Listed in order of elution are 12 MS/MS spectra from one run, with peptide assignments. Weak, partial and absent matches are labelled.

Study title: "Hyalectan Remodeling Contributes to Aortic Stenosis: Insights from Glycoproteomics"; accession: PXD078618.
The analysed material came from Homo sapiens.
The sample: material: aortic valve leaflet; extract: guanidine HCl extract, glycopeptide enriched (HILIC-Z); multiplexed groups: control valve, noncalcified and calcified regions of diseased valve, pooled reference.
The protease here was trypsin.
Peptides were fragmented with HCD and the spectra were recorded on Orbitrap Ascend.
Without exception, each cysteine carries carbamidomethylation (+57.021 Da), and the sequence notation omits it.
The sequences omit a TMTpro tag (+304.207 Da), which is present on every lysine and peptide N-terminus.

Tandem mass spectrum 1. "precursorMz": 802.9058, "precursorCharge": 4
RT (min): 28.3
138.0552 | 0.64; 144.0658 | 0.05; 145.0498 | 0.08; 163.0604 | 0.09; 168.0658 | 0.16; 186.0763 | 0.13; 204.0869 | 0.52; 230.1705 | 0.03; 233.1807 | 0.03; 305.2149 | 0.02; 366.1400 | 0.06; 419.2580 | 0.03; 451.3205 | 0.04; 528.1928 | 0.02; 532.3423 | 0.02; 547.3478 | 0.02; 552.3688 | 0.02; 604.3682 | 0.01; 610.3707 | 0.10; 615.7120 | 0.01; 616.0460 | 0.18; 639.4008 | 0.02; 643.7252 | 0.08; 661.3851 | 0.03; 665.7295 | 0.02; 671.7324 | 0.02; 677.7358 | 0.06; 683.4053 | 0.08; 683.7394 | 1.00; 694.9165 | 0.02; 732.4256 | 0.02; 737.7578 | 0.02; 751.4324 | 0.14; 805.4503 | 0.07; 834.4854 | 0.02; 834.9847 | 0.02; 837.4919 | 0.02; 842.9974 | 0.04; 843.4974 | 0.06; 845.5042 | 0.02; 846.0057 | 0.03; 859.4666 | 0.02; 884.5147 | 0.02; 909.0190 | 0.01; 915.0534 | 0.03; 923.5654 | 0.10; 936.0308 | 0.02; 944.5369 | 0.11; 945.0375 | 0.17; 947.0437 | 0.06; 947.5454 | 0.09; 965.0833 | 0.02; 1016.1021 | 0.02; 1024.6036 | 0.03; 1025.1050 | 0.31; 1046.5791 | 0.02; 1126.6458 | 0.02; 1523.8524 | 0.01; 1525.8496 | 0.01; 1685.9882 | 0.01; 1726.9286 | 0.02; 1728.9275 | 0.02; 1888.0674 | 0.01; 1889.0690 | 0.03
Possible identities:
  NLEKN(+1362.48)STK 0.90
PTMs: an N-glycan of composition HexNAc2Hex5Fuc1 on N5
Elemental formula: C114[13C]21H229N17[15N]6O63
Backbone bonds with an ion: 7 of 7
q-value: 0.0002
Stretches of unproven order: none
Peaks accounted for: y1 +K (451.3205); y2 +T (552.3688); y3 +S (639.4008); b1 +N (419.2580); b2 +L (532.3423); b3 +E (661.3851); b4^2 +K (547.3478); b5^2 +N (604.3682); oxonium HexNAc fragment (138.0552); oxonium HexNAc fragment (144.0658); oxonium HexNAc-2H2O (168.0658); oxonium HexNAc-H2O (186.0763); oxonium HexNAc (204.0869); oxonium HexHexNAc (366.1400); oxonium Hex2HexNAc (528.1928); Y0^3 (616.0460); Y1^3 (683.7394); Y1+Fuc^3 (732.4256); Y2^3 (751.4324); Y3^3 (805.4503); Y4^3 (859.4666); Y0^2 (923.5654); Y1^2 (1025.1050); Y2^2 (1126.6458); intact tag (305.2149)

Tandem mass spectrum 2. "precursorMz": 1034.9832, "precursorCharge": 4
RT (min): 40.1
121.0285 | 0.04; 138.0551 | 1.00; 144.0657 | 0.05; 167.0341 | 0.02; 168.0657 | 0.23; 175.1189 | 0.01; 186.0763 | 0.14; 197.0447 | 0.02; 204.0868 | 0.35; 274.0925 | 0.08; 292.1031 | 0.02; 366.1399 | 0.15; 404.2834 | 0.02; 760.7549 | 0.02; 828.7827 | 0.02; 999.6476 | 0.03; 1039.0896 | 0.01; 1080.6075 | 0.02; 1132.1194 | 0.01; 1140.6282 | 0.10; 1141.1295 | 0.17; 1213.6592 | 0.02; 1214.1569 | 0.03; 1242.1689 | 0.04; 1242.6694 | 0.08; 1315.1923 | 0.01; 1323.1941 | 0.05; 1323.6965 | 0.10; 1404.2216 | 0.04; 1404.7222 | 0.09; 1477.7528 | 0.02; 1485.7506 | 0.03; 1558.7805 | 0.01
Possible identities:
  VYKPSAGN(+2059.73)NSLYR 0.90
PTMs: an N-glycan of composition HexNAc4Hex5Fuc1NeuAc1 on N8
Elemental formula: C160[13C]14H280N26[15N]4O83
Backbone bonds with an ion: 3 of 12
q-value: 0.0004
Stretches of unproven order: Y2-K3, P4-Y12
Peaks accounted for: y1 +R (175.1189); b1 +V (404.2834); b3 +YK (999.6476); oxonium HexNAc fragment (138.0551); oxonium HexNAc fragment (144.0657); oxonium HexNAc-2H2O (168.0657); oxonium HexNAc-H2O (186.0763); oxonium HexNAc (204.0868); oxonium NeuAc-H2O (274.0925); oxonium NeuAc (292.1031); oxonium HexHexNAc (366.1399); Y1^3 (760.7549); Y0^2 (1039.0896); Y1^2 (1140.6282); Y1+Fuc^2 (1213.6592); Y2^2 (1242.1689); Y2+Fuc^2 (1315.1923); Y3^2 (1323.1941); Y4^2 (1404.2216); Y1^2 isotope (1141.1295); Y1+Fuc^2 isotope (1214.1569); Y2^2 isotope (1242.6694); Y3^2 isotope (1323.6965); Y4^2 isotope (1404.7222)

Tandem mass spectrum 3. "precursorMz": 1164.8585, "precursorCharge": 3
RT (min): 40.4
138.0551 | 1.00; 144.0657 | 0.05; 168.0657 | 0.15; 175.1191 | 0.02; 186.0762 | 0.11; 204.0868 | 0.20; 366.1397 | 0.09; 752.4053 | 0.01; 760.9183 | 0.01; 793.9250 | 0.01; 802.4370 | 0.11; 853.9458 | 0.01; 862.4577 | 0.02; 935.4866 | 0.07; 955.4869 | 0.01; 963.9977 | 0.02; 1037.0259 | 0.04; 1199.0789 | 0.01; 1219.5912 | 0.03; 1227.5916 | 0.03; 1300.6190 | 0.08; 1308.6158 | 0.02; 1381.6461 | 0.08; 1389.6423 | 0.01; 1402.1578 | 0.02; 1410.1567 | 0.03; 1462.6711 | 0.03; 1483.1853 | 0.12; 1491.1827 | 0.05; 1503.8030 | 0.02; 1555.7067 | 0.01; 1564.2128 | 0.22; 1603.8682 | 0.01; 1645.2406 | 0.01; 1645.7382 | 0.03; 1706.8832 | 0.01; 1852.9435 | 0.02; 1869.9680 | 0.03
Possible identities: no peptide assigned

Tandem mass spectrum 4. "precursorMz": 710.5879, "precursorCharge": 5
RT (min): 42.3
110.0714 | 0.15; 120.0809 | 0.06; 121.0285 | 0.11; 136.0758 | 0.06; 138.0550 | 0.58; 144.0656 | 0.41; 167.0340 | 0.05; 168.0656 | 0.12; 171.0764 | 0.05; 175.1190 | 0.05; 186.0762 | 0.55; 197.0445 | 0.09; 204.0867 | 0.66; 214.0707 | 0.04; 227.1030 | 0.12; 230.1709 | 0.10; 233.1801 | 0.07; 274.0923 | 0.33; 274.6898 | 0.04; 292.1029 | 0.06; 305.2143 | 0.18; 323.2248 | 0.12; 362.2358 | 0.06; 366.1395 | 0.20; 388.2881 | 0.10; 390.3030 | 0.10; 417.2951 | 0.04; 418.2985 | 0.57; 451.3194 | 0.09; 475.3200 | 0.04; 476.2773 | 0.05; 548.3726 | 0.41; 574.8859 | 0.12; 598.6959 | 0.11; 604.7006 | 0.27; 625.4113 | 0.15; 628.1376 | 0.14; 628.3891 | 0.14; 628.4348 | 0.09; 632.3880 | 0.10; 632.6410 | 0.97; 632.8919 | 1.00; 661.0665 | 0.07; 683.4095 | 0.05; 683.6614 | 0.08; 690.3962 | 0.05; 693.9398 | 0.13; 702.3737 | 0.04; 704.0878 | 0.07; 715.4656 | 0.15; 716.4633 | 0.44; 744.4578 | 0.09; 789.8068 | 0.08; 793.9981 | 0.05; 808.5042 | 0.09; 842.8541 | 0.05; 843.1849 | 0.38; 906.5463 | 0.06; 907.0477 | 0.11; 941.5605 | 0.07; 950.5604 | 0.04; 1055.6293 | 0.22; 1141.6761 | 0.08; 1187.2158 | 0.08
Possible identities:
  IPLSPEVTHTKPAPK with O-linked sugar of composition HexNAc2Hex2NeuAc1 (+1021.360 Da); the site is not settled 0.90
Peaks accounted for: y1 +K (451.3194); y2 +P (548.3726); y2^2 (274.6898); y4 +PA (716.4633); y5^2 +K (574.8859); y6^2 +T (625.4113); y7^2 +H (693.9398); y8^2 +T (744.4578); y9^2 +V (793.9981); y11^2 +PE (907.0477); y12^2 +S (950.5604); y14^2 +PL (1055.6293); y14^3 (704.0878); b1 +I (418.2985); b3 +PL (628.4348); b4 +S (715.4656); b6 +PE (941.5605); b8 +VT (1141.6761); b10^2 +HT (690.3962); b11^2 +K (906.5463); b11^3 (604.7006); a1 (390.3030); oxonium HexNAc fragment (138.0550); oxonium HexNAc fragment (144.0656); oxonium HexNAc-2H2O (168.0656); oxonium HexNAc-H2O (186.0762); oxonium HexNAc (204.0867); oxonium NeuAc-H2O (274.0923); oxonium NeuAc (292.1029); oxonium HexHexNAc (366.1395); Y0^4 (632.6410); Y1^4 (683.4095); Y0^3 (843.1849); internal PE (227.1030); imm(H) (110.0714); intact tag (305.2143); Y0^4 isotope (632.8919); Y1^4 isotope (683.6614)

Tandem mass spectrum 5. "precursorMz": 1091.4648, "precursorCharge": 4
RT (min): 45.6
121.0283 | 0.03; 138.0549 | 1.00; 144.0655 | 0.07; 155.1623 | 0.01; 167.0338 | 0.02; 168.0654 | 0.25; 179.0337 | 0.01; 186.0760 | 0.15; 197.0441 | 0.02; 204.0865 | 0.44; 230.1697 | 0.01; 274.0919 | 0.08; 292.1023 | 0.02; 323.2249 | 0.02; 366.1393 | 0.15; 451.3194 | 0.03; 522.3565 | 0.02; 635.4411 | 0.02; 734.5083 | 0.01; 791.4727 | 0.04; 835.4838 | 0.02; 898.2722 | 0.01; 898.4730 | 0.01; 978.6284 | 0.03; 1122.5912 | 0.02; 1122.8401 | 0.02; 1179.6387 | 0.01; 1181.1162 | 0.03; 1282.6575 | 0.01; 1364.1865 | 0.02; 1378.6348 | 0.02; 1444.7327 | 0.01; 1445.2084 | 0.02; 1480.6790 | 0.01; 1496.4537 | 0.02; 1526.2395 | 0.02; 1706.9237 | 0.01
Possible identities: no reliable match

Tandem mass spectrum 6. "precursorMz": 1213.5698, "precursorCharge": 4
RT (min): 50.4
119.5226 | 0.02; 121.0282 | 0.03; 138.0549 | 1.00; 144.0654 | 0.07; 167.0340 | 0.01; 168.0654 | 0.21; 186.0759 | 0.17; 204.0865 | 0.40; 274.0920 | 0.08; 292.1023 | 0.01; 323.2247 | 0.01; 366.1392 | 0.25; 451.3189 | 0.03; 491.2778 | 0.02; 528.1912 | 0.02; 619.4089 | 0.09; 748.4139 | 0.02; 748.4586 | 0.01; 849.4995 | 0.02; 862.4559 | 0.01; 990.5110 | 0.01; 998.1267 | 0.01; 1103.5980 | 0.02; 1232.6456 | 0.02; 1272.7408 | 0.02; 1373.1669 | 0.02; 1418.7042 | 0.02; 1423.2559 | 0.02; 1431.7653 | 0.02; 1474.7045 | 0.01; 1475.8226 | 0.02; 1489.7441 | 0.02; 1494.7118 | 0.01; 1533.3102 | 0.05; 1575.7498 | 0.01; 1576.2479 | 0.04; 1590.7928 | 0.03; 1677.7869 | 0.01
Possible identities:
  ADGTVNQIEGEATPVNLTEPAK plus an N-glycan near 1988 Da; its composition is open, taking the precursor as the M+1 isotope peak 0.90
Peaks accounted for: y1 +K (451.3189); y3 +PA (619.4089); y5 +TE (849.4995); y9 (1272.7408); b2 +AD (491.2778); b5 +GTV (748.4139); b6 +N (862.4559); b7 +Q (990.5110); b8 +I (1103.5980); b9 +E (1232.6456); b11 +GE (1418.7042); b12 +A (1489.7441); b13 +T (1590.7928); oxonium HexNAc fragment (138.0549); oxonium HexNAc fragment (144.0654); oxonium HexNAc-2H2O (168.0654); oxonium HexNAc-H2O (186.0759); oxonium HexNAc (204.0865); oxonium HexHexNAc (366.1392); oxonium Hex2HexNAc (528.1912); Y0^2 (1431.7653); Y1^2 (1533.3102)

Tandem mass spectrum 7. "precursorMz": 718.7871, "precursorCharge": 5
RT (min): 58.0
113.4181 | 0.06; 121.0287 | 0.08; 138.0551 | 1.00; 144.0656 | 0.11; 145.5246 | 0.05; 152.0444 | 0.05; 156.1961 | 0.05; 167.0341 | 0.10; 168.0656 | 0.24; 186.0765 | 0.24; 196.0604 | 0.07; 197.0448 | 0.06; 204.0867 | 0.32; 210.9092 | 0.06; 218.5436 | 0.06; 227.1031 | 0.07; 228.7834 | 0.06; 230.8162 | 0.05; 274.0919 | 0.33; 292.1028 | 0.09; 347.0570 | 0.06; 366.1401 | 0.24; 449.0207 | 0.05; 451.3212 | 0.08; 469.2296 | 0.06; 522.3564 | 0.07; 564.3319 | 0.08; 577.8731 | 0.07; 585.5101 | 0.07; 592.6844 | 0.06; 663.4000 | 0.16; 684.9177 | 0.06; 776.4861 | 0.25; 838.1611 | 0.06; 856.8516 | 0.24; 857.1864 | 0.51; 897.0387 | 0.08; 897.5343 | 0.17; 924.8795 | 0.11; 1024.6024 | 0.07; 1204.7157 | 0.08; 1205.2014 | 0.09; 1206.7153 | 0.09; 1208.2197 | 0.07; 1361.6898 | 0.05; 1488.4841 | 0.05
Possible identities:
  SATVIPEIEGIKAEAK plus O-linked sugar of composition HexNAc2Hex2NeuAc1 (+1021.360 Da), site not determined 0.90
Peaks accounted for: y1 +K (451.3212); y2 +A (522.3564); y5^2 +KAE (577.8731); y11^2 (897.0387); b3 +SAT (564.3319); b4 +V (663.4000); b5 +I (776.4861); oxonium HexNAc fragment (138.0551); oxonium HexNAc fragment (144.0656); oxonium HexNAc-2H2O (168.0656); oxonium HexNAc-H2O (186.0765); oxonium HexNAc (204.0867); oxonium NeuAc-H2O (274.0919); oxonium NeuAc (292.1028); oxonium HexHexNAc (366.1401); Y0^3 (856.8516); internal PE (227.1031); internal PEIE (469.2296); Y0^3 isotope (857.1864); y11^2 isotope (897.5343)

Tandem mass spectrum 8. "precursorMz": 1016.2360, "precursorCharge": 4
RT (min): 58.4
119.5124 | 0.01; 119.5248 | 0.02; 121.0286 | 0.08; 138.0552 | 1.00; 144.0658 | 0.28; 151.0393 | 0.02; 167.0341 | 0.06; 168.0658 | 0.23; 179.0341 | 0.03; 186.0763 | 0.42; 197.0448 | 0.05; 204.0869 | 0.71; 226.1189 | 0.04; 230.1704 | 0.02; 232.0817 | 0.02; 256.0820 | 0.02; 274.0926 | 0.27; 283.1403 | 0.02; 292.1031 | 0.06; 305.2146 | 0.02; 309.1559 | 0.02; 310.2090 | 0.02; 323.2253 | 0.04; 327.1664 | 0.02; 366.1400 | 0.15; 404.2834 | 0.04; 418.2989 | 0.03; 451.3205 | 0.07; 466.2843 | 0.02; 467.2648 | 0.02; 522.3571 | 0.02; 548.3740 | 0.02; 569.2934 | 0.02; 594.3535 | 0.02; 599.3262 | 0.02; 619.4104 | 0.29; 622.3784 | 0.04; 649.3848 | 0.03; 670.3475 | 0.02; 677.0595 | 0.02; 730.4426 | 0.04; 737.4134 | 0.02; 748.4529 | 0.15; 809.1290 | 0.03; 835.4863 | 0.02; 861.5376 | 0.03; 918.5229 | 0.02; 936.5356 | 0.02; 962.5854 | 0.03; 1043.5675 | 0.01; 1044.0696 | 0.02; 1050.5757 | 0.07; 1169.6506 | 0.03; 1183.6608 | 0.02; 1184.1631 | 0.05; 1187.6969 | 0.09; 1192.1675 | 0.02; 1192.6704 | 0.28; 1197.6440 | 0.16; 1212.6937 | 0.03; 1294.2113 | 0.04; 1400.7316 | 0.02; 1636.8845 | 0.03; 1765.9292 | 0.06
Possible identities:
  VSGTVSTNFPQTIEPAK with O-linked sugar of composition HexNAc3Hex3NeuAc2 (+1677.587 Da); the site is not settled 0.90
Peaks accounted for: y1 +K (451.3205); y2 +A (522.3571); y3 +P (619.4104); y3^2 (310.2090); y5 +IE (861.5376); y6 +T (962.5854); y8 +PQ (1187.6969); y8^2 (594.3535); b1 +V (404.2834); b4 +SGT (649.3848); b5 +V (748.4529); b6 +S (835.4863); b7 +T (936.5356); b8 +N (1050.5757); b9 +F (1197.6440); b13 (1636.8845); b14 +E (1765.9292); b5-18 (730.4426); b7-18 (918.5229); a9 (1169.6506); oxonium HexNAc fragment (138.0552); oxonium HexNAc fragment (144.0658); oxonium HexNAc-2H2O (168.0658); oxonium HexNAc-H2O (186.0763); oxonium HexNAc (204.0869); oxonium NeuAc-H2O (274.0926); oxonium NeuAc (292.1031); oxonium HexHexNAc (366.1400); Y0^2 (1192.6704); Y1^2 (1294.2113); internal PQ (226.1189); internal PQT-18 (309.1559); internal PQT (327.1664); internal PQTIE (569.2934); intact tag (305.2146)

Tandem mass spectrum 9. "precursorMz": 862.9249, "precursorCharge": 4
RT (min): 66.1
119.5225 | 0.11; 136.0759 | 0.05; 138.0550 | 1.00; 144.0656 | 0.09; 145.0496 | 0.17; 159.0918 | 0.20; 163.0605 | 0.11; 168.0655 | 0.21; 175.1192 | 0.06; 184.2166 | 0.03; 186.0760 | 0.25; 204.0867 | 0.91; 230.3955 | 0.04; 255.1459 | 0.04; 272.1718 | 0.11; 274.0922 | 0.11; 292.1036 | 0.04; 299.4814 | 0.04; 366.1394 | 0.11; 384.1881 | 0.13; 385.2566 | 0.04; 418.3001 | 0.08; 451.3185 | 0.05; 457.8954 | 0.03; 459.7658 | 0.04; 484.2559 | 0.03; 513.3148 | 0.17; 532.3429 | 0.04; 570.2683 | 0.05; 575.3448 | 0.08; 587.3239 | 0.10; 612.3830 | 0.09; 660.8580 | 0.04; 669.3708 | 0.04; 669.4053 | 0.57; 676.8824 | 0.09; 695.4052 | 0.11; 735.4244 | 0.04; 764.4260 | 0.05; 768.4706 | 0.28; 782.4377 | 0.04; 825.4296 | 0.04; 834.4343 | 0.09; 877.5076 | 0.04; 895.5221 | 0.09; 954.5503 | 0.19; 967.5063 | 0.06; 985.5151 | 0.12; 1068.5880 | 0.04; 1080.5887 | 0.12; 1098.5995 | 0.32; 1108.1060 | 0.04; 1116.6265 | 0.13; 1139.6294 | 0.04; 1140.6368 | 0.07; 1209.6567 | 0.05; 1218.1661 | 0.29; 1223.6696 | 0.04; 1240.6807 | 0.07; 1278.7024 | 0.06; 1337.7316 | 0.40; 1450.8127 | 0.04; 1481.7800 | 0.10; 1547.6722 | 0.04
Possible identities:
  LNYSLPTGQWVGVQLPR carrying about 1216 Da of N-glycan of unsettled composition 0.90
Peaks accounted for: y1 +R (175.1192); y2 +P (272.1718); y3 +L (385.2566); y4 +Q (513.3148); y5 +V (612.3830); y6 +G (669.4053); y7 +V (768.4706); y8 +W (954.5503); y10 +GQ (1139.6294); y11 +T (1240.6807); y12 +P (1337.7316); y12^2 (669.3708); y13 +L (1450.8127); b1 +L (418.3001); b2 +N (532.3429); b3 +Y (695.4052); b4 +S (782.4377); b5 +L (895.5221); b9 (1278.7024); y2-17 (255.1459); y12-17^2 (660.8580); b4-18 (764.4260); b5-18 (877.5076); oxonium HexNAc fragment (138.0550); oxonium HexNAc fragment (144.0656); oxonium HexNAc-2H2O (168.0655); oxonium HexNAc-H2O (186.0760); oxonium HexNAc (204.0867); oxonium HexHexNAc (366.1394); Y0^2 (1116.6265); Y1^2 (1218.1661); internal PTGQ (384.1881); internal PTGQW (570.2683); imm(Y) (136.0759); imm(W) (159.0918)

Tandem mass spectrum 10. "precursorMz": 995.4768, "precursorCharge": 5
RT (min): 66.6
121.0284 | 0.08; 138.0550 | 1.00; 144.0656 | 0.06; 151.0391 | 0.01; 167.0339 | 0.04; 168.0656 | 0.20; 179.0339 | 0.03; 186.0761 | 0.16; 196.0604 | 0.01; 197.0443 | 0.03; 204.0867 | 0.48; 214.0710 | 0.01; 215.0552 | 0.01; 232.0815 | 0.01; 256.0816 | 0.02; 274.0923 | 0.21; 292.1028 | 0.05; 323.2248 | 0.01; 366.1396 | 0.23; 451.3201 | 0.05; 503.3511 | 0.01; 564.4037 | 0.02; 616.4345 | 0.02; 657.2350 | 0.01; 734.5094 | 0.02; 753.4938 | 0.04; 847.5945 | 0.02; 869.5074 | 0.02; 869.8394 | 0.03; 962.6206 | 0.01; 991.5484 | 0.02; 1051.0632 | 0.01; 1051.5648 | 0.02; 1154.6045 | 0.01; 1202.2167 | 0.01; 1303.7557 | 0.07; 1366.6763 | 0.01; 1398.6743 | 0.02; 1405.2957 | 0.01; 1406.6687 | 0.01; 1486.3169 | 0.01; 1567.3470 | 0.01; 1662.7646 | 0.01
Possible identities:
  VVLHPN(+2569.90)YSQVDIGLIK 0.90
PTMs: an N-glycan of composition HexNAc5Hex6NeuAc2 on N6
Elemental formula: C197[13C]14H344N30[15N]4O100
Backbone bonds with an ion: 8 of 15
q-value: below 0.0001
Stretches of unproven order: V1-V2, P5-V10, G13-L14
Peaks accounted for: y1 +K (451.3201); y2 +I (564.4037); y4 +GL (734.5094); y5 +I (847.5945); y6 +D (962.6206); b2 +VV (503.3511); b3 +L (616.4345); b4 +H (753.4938); oxonium HexNAc fragment (138.0550); oxonium HexNAc fragment (144.0656); oxonium HexNAc-2H2O (168.0656); oxonium HexNAc-H2O (186.0761); oxonium HexNAc (204.0867); oxonium NeuAc-H2O (274.0923); oxonium NeuAc (292.1028); oxonium HexHexNAc (366.1396); oxonium HexHexNAcNeuAc (657.2350); Y1^3 (869.5074); Y0^2 (1202.2167); Y1^2 (1303.7557); Y2^2 (1405.2957); Y3^2 (1486.3169); Y4^2 (1567.3470); Y1^3 isotope (869.8394)

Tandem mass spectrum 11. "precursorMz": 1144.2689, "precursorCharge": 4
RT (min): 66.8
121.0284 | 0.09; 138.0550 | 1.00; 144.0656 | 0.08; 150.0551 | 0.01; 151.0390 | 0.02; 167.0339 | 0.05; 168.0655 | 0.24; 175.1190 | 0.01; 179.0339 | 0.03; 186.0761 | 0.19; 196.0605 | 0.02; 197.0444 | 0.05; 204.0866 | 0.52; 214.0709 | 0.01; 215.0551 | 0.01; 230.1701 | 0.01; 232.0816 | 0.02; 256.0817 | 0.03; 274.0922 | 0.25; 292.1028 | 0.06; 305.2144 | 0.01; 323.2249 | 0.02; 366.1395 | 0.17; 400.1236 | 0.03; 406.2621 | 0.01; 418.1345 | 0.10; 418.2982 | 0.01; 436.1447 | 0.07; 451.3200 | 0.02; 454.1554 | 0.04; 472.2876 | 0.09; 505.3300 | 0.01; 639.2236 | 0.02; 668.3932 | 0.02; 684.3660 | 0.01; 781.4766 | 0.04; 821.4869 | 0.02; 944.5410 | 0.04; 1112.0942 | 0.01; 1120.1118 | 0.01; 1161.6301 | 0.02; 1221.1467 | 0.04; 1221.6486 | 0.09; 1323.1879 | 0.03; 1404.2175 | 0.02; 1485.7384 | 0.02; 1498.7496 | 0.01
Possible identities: none found

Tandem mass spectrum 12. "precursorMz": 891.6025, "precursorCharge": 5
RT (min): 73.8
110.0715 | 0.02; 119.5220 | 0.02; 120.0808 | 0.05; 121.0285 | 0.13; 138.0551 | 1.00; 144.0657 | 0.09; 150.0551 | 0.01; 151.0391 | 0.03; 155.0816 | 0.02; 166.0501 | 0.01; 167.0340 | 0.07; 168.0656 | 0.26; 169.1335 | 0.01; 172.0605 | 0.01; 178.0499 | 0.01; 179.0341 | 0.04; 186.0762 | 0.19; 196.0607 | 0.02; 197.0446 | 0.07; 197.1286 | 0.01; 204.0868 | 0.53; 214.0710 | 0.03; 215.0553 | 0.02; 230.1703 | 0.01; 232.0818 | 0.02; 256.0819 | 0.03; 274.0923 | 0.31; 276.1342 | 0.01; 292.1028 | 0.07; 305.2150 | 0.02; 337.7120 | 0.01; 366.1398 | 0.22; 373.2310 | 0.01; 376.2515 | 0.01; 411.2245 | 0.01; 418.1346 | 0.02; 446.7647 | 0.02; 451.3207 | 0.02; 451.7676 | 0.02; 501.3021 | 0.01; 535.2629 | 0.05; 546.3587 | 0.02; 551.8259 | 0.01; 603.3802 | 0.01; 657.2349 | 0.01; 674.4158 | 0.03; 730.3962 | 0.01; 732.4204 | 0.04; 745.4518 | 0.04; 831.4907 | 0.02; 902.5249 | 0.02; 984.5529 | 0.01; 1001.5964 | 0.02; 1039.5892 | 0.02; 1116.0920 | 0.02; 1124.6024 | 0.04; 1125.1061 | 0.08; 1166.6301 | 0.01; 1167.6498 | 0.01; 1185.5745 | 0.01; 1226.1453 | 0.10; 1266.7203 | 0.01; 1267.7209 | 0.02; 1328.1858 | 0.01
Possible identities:
  AGLQAFFQVQECN(+2204.77)K picked at isotope +1 0.90
PTMs: an N-glycan of composition HexNAc4Hex5NeuAc2 on N13
Elemental formula: C172[13C]14H296N28[15N]4O89S
Backbone bonds with an ion: 8 of 13
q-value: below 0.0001
Stretches of unproven order: G2-L3, Q10-N13
Peaks accounted for: y1 +K (451.3207); b1 +A (376.2515); b3 +GL (546.3587); b4 +Q (674.4158); b5 +A (745.4518); b7 +FF (1039.5892); b8 +Q (1167.6498); b9 +V (1266.7203); oxonium HexNAc fragment (138.0551); oxonium HexNAc fragment (144.0657); oxonium HexNAc-2H2O (168.0656); oxonium HexNAc-H2O (186.0762); oxonium HexNAc (204.0868); oxonium NeuAc-H2O (274.0923); oxonium NeuAc (292.1028); oxonium HexHexNAc (366.1398); oxonium HexHexNAcNeuAc (657.2349); Y0^2 (1124.6024); Y1^2 (1226.1453); internal FQ (276.1342); imm(F) (120.0808); intact tag (305.2150); Y0^2 isotope (1125.1061); b9 isotope (1267.7209)